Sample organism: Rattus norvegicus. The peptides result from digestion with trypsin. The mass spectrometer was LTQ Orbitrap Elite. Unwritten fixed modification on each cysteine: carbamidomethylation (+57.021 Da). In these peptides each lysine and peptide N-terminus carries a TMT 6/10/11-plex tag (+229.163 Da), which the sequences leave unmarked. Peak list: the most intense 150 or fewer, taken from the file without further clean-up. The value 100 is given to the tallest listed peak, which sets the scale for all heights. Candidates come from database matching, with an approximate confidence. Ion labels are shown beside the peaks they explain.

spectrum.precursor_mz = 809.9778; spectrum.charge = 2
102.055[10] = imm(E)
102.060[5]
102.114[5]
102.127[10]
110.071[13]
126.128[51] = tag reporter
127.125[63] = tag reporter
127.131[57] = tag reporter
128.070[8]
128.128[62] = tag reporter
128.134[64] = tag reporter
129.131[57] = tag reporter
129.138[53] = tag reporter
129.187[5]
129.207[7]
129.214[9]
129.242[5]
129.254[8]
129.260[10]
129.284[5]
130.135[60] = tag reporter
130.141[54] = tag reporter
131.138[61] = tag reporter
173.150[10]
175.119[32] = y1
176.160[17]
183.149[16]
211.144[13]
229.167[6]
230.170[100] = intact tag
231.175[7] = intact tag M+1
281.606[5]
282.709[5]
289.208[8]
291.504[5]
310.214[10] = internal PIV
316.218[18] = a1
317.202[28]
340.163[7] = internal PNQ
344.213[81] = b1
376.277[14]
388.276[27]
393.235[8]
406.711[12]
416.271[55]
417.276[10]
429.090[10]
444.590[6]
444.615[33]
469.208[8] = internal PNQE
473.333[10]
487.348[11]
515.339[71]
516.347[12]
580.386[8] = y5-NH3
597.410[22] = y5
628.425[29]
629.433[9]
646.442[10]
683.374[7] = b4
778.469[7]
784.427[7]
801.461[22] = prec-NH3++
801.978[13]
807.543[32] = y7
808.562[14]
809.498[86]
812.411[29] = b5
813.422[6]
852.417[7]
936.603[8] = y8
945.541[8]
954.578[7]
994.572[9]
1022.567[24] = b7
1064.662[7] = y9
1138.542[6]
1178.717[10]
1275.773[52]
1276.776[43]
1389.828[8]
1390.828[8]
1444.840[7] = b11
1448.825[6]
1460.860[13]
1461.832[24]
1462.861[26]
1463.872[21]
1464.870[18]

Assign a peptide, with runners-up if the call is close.
NPNQEPIPIVLR, almost certain, 99%